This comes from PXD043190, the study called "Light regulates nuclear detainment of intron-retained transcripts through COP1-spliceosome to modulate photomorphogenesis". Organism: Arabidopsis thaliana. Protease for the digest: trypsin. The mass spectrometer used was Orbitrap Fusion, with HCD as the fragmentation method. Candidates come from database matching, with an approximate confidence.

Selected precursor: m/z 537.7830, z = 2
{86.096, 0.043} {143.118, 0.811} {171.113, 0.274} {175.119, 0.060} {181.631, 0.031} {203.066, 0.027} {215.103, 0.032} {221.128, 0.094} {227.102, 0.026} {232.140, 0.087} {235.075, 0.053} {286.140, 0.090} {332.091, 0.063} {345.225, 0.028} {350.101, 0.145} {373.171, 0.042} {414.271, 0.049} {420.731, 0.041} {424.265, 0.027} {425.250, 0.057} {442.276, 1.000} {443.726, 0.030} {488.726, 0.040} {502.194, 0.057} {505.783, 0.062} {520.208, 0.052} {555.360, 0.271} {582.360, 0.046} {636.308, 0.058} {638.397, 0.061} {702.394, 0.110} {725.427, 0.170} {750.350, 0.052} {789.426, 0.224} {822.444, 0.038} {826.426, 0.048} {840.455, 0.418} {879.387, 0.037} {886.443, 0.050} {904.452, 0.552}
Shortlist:
#1 VTM[+15.9949]DGIPIGR - 90%
#2 KM[+15.9949]EDPLIGR - 10%
Another sequence also explains some of the peaks.
Elemental formula: C45H79N13O15S; Matched intensity: 34%; Bond coverage: 5 of 9; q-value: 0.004; Order taken from the database: V1-G5
Explained peaks, taking the likeliest candidate:
{86.096, 0.043}(immonium L/I) {143.118, 0.811}(none) {171.113, 0.274}(none) {175.119, 0.060}(y(1)) {181.631, 0.031}(none) {203.066, 0.027}(none) {215.103, 0.032}(none) {221.128, 0.094}(none) {227.102, 0.026}(none) {232.140, 0.087}(y(2)) {235.075, 0.053}(none) {286.140, 0.090}(internal-DGI) {332.091, 0.063}(none) {345.225, 0.028}(y(3)) {350.101, 0.145}(none) {373.171, 0.042}(none) {414.271, 0.049}(none) {420.731, 0.041}(none) {424.265, 0.027}(y(4)-H2O) {425.250, 0.057}(y(4)-NH3) {442.276, 1.000}(y(4)) {443.726, 0.030}(none) {488.726, 0.040}(none) {502.194, 0.057}(b(5)-H2O) {505.783, 0.062}(precursor-CH4SO 2+) {520.208, 0.052}(b(5)) {555.360, 0.271}(y(5)) {582.360, 0.046}(none) {636.308, 0.058}(none) {638.397, 0.061}(none) {702.394, 0.110}(none) {725.427, 0.170}(none) {750.350, 0.052}(none) {789.426, 0.224}(none) {822.444, 0.038}(none) {826.426, 0.048}(none) {840.455, 0.418}(none) {879.387, 0.037}(none) {886.443, 0.050}(none) {904.452, 0.552}(none)